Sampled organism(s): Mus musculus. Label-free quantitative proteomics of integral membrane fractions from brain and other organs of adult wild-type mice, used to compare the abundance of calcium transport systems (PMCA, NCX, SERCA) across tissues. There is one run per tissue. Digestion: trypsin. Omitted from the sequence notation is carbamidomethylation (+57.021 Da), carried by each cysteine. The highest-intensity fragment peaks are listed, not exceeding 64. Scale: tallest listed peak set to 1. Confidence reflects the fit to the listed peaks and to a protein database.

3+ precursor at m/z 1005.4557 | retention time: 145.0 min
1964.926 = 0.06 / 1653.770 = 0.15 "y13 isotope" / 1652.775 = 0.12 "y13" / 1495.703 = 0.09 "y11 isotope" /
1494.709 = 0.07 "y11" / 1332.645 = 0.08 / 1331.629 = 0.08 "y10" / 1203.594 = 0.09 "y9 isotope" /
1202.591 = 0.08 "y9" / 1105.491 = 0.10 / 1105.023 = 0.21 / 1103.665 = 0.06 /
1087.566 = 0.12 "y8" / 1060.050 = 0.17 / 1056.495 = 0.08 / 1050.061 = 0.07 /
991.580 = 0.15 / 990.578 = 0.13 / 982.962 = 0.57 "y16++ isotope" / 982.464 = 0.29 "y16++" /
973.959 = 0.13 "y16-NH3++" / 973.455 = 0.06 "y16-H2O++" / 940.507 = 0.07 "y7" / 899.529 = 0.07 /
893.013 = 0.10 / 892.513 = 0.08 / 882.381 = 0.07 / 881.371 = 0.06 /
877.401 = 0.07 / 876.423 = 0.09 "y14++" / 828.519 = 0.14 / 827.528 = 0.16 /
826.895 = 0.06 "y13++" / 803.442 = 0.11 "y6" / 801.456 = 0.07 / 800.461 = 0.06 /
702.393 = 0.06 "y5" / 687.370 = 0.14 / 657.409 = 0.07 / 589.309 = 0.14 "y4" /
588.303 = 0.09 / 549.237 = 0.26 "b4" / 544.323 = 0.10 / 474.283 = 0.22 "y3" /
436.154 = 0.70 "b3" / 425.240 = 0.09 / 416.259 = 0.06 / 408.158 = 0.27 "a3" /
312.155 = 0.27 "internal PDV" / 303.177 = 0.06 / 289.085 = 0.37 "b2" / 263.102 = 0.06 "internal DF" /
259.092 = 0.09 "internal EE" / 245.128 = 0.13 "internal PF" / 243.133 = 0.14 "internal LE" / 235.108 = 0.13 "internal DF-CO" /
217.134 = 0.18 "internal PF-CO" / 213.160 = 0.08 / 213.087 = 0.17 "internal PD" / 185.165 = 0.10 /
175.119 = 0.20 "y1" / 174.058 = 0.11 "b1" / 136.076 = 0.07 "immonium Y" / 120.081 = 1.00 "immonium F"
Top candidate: (ac)-MDFLEEPFPDVGTYEDFHTIDWLR (firm, 99%)
Modifications: acetylation on the N-terminus
Chemical formula: C140H192N30O43S
Explained intensity: 71%
From protein: H(+)/Cl(-) exchange transporter 4 (Clcn4, Q61418)
Position in protein: 1-24
Protein's organism: Mus musculus
Neutral mass: 3013.345 Da
Order not shown by the fragments: E5-F8, P9-D10, G12-T13, W22-L23